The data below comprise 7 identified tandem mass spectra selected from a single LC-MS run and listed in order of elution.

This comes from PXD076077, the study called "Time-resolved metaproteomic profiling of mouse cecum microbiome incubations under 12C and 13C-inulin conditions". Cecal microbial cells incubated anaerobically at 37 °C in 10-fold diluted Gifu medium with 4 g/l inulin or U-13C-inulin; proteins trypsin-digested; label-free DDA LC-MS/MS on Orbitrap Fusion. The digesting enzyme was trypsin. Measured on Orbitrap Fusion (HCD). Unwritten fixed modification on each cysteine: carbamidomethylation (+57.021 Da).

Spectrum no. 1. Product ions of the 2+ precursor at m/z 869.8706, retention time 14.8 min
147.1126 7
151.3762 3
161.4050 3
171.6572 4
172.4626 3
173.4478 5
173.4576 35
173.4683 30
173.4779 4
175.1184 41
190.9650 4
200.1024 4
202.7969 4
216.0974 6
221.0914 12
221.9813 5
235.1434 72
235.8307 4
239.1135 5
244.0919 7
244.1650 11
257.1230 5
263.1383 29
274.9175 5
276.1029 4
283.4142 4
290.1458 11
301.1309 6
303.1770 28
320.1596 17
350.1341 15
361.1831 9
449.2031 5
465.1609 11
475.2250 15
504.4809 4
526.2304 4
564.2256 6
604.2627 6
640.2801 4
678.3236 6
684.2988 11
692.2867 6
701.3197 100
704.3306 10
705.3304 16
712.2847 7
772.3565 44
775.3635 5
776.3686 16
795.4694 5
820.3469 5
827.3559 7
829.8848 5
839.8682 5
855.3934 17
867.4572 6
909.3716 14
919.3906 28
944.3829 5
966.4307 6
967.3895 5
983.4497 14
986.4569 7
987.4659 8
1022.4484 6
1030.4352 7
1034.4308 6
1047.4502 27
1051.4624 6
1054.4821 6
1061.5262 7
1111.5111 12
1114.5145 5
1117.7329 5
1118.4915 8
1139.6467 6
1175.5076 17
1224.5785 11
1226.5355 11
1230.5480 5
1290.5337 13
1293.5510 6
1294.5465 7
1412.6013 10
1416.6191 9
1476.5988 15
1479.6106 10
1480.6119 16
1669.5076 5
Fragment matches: 175.1184 is y1 | 290.1458 is y2 | 361.1831 is y3 | 475.2250 is y4 | 604.2627 is y5 | 701.3197 is y6 | 772.3565 is y7 | 919.3906 is y8 | 1047.4502 is y9 | 1118.4915 is y10 | 1175.5076 is y11 | 1290.5337 is y12 | 1476.5988 is y14 | 263.1383 is b2 | 320.1596 is b3 | 449.2031 is b4 | 564.2256 is b5 | 692.2867 is b7 | 820.3469 is b8 | 684.2988 is y6-NH3 | 855.3934 is y8-CH4SO | 983.4497 is y9-CH4SO | 1054.4821 is y10-CH4SO | 1111.5111 is y11-CH4SO | 1226.5355 is y12-CH4SO | 1412.6013 is y14-CH4SO | 235.1434 is a2 | 200.1024 is int. AQ | 216.0974 is int. EN-CO | 221.0914 is int. YG | 244.0919 is int. EN | 257.1230 is int. GAQ | 276.1029 is int. QM[+15.9949] | 350.1341 is int. YGE | 465.1609 is int. YGED
Sequences that fit:
* VYGEDGAQM[+15.9949]APENADR (almost certain, 99%)
Chemical formula: C70H107N21O29S | Calculated mass: 1737.7264 Da | Observed mass: 1737.727 Da

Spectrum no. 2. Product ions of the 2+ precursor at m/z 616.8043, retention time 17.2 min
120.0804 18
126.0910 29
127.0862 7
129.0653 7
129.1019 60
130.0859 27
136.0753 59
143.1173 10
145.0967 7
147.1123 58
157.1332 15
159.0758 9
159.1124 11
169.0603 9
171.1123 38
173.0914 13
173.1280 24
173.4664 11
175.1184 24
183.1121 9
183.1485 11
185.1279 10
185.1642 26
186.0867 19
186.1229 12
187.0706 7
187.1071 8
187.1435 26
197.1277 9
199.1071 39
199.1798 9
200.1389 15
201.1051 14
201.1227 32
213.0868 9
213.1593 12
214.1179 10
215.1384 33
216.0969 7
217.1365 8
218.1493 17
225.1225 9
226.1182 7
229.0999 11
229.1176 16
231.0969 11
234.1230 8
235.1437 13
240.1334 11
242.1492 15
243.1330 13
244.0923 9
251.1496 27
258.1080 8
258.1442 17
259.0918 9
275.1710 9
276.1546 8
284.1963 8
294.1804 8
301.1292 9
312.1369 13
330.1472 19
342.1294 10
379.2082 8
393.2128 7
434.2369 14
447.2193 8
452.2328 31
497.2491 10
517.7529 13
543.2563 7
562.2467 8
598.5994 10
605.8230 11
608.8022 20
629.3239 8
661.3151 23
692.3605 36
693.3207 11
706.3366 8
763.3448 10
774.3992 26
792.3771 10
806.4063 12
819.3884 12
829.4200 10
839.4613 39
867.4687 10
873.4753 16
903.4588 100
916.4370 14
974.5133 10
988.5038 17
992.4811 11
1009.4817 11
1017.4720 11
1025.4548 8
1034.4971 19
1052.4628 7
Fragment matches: 147.1123 is y1 | 276.1546 is y2 | 693.3207 is y6 | 806.4063 is y7 | 903.4588 is y8 | 452.2328 is y8++ | 1034.4971 is y9 | 517.7529 is y9++ | 199.1071 is b2 | 330.1472 is b3 | 129.1019 is y1-H2O | 130.0859 is y1-NH3 | 258.1442 is y2-H2O | 629.3239 is y6-CH4SO | 839.4613 is y8-CH4SO | 1017.4720 is y9-NH3 | 312.1369 is b3-H2O | 171.1123 is a2
Sequences that fit:
* TPMPIAQM[+15.9949]AEK (almost certain, 99%)
Chemical formula: C52H89N13O17S2 | Calculated mass: 1231.5941 Da | Observed mass: 1231.594 Da

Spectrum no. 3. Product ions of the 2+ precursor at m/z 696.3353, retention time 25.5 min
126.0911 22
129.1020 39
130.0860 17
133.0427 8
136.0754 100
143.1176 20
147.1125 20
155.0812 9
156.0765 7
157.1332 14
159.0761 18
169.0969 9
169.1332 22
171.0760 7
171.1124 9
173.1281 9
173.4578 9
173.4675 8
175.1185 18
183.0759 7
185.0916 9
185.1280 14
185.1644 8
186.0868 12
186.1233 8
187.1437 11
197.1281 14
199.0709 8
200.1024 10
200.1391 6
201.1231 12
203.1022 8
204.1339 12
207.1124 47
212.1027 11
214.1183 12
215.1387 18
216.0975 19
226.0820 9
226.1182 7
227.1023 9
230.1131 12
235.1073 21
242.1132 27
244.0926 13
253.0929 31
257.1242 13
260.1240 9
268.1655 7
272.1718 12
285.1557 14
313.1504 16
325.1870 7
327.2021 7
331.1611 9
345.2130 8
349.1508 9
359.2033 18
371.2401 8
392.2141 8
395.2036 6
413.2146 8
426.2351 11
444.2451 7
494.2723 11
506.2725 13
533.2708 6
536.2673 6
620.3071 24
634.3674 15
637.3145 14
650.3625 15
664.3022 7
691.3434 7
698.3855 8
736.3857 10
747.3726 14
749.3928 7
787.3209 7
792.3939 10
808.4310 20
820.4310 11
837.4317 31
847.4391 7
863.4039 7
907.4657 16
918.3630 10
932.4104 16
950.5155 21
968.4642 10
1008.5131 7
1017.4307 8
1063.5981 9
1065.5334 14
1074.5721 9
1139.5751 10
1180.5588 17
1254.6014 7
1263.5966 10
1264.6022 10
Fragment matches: 147.1125 is y1 | 204.1339 is y2 | 392.2141 is y4 | 620.3071 is y6 | 691.3434 is y7 | 792.3939 is y8 | 1139.5751 is y11 | 1254.6014 is y12 | 253.0929 is b2 | 129.1020 is y1-H2O | 130.0860 is y1-NH3 | 186.1233 is y2-H2O
Sequences that fit:
* HDSFITAPMSTGK (highly likely, 90%)
Chemical formula: C60H94N16O20S | Calculated mass: 1390.6551 Da | Observed mass: 1390.656 Da
Probably co-isolated: YANENGLM[+15.9949]DGTSADKFSPR, charge 3, m/z 696.98; its peaks: 175.1185 is y1 | 235.1073 is b2 | 272.1718 is y2 | 349.1508 is b3 | 359.2033 is y3 | 506.2725 is y4 | 634.3674 is y5 | 749.3928 is y6 | 820.4310 is y7 | 907.4657 is y8 | 1008.5131 is y9 | 1065.5334 is y10 | 1180.5588 is y11

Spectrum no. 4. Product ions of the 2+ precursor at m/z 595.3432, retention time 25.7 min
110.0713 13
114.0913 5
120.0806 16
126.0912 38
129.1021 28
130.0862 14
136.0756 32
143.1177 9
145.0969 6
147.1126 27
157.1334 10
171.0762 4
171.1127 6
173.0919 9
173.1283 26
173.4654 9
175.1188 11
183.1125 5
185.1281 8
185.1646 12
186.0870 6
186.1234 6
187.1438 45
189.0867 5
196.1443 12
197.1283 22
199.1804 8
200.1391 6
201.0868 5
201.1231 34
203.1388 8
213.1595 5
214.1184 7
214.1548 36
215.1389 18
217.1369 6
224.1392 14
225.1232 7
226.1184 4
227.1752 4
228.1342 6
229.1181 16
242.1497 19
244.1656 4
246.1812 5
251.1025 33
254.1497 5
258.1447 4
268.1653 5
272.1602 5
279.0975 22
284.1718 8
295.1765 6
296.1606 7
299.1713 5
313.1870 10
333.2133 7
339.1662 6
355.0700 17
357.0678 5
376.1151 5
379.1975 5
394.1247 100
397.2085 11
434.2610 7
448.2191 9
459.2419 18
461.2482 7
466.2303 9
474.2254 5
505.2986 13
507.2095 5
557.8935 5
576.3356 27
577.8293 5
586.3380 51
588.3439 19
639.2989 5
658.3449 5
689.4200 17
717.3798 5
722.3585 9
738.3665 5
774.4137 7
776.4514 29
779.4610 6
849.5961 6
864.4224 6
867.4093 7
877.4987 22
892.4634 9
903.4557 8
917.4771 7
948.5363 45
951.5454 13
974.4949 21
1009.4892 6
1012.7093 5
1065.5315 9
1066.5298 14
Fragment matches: 147.1126 is y1 | 246.1812 is y2 | 333.2133 is y3 | 434.2610 is y4 | 505.2986 is y5 | 576.3356 is y6 | 689.4200 is y7 | 776.4514 is y8 | 877.4987 is y9 | 948.5363 is y10 | 242.1497 is b2 | 313.1870 is b3 | 129.1021 is y1-H2O | 130.0862 is y1-NH3 | 224.1392 is b2-H2O | 225.1232 is b2-NH3 | 295.1765 is b3-H2O | 296.1606 is b3-NH3 | 397.2085 is b4-NH3 | 214.1548 is a2 | 586.3380 is precursor-H2O++ | 254.1497 is int. SLA-H2O | 272.1602 is int. SLA
Sequences that fit:
* QLATSLAATSVK (almost certain, 99%)
Chemical formula: C51H92N14O18 | Calculated mass: 1188.6714 Da | Observed mass: 1188.672 Da

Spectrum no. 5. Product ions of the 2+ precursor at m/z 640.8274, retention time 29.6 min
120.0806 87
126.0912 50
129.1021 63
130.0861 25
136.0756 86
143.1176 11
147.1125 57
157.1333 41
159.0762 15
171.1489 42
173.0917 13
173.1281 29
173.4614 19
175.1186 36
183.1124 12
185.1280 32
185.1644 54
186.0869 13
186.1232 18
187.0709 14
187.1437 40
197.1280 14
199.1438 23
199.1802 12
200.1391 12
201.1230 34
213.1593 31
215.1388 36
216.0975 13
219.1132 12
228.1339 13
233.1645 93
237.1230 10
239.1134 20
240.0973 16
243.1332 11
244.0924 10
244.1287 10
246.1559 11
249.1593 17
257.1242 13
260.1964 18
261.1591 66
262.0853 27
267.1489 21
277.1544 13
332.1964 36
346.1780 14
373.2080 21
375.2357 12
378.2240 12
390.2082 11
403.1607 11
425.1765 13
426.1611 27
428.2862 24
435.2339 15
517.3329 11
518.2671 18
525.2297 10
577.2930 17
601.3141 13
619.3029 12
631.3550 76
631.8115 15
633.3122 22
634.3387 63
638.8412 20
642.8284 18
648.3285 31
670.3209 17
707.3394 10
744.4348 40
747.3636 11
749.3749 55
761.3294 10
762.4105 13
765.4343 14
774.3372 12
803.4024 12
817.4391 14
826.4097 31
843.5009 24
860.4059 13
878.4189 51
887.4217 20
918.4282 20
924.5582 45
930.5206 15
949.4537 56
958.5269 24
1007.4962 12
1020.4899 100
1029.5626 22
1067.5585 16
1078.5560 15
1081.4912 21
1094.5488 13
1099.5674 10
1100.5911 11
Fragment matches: 175.1186 is y1 | 375.2357 is y3 | 577.2930 is y5 | 648.3285 is y6 | 749.3749 is y7 | 878.4189 is y8 | 949.4537 is y9 | 1020.4899 is y10 | 261.1591 is b2 | 332.1964 is b3 | 860.4059 is y8-H2O | 233.1645 is a2 | 120.0806 is F immonium
Sequences that fit:
* LFAAETASDVTR (almost certain, 99%)
Chemical formula: C55H89N15O20 | Calculated mass: 1279.6408 Da | Observed mass: 1279.640 Da

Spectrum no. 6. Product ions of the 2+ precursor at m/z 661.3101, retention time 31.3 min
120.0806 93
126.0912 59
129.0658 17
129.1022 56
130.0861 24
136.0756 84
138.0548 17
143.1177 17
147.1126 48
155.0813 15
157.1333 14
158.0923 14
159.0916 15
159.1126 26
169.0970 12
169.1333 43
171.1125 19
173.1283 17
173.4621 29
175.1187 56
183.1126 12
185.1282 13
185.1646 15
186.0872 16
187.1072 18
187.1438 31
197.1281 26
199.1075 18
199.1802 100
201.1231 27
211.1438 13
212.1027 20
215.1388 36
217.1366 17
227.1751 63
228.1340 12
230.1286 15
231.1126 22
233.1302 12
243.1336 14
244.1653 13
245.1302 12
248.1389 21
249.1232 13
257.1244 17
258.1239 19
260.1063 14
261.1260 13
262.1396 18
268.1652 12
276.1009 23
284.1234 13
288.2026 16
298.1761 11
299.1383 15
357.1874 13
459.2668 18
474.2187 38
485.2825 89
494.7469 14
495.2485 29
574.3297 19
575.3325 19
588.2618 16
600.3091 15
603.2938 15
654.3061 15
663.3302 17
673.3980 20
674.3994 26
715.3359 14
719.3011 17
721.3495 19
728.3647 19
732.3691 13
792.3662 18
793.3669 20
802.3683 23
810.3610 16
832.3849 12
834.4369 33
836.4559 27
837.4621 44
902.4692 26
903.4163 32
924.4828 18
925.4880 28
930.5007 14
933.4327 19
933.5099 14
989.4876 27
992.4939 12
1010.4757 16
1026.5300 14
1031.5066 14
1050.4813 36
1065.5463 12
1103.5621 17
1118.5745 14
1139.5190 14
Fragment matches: 147.1126 is y1 | 262.1396 is y2 | 474.2187 is y4 | 588.2618 is y5 | 719.3011 is y6 | 832.3849 is y7 | 933.4327 is y8 | 129.0658 is b2 | 276.1009 is b3 | 129.1022 is y1-H2O | 130.0861 is y1-NH3 | 212.1027 is b3-CH4SO
Sequences that fit:
* GAM[+15.9949]LTIMNPDDK (highly likely, 90%)
Chemical formula: C54H92N14O20S2 | Calculated mass: 1320.6054 Da | Observed mass: 1320.606 Da

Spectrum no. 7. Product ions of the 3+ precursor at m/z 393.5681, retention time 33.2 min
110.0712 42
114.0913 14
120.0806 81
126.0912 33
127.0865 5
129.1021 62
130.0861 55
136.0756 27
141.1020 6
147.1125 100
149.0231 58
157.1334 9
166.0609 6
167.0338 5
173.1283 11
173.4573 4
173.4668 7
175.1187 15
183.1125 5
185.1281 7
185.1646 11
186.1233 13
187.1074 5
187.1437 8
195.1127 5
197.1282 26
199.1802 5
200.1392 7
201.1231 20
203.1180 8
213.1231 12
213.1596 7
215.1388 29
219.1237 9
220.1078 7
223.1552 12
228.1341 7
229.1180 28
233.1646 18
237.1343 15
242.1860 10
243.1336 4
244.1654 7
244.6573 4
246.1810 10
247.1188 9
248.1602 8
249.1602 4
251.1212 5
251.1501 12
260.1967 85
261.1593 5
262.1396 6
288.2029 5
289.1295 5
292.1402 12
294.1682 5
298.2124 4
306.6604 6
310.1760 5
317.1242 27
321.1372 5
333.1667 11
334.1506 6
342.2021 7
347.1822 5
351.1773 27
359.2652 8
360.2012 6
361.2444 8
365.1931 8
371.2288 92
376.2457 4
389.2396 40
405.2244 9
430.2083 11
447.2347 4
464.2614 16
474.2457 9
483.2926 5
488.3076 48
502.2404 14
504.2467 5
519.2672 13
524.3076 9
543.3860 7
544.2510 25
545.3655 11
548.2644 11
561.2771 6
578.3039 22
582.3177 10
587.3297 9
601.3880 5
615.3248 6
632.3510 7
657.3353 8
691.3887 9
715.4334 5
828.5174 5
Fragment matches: 147.1125 is y1 | 260.1967 is y2 | 389.2396 is y3 | 488.3076 is y4 | 244.6573 is y4++ | 601.3880 is y5 | 715.4334 is y6 | 828.5174 is y7 | 483.2926 is y8++ | 351.1773 is b3 | 464.2614 is b4 | 578.3039 is b5 | 691.3887 is b6 | 129.1021 is y1-H2O | 130.0861 is y1-NH3 | 242.1860 is y2-H2O | 371.2288 is y3-H2O | 524.3076 is y9-NH3++ | 333.1667 is b3-H2O | 334.1506 is b3-NH3 | 447.2347 is b4-NH3 | 561.2771 is b5-NH3 | 186.1233 is a2 | 342.2021 is int. IVE | 365.1931 is int. HIN | 110.0712 is H immonium
Sequences that fit:
* NVHINIVEIK (almost certain, 99%)
Chemical formula: C53H91N15O15 | Calculated mass: 1177.6819 Da | Observed mass: 1177.682 Da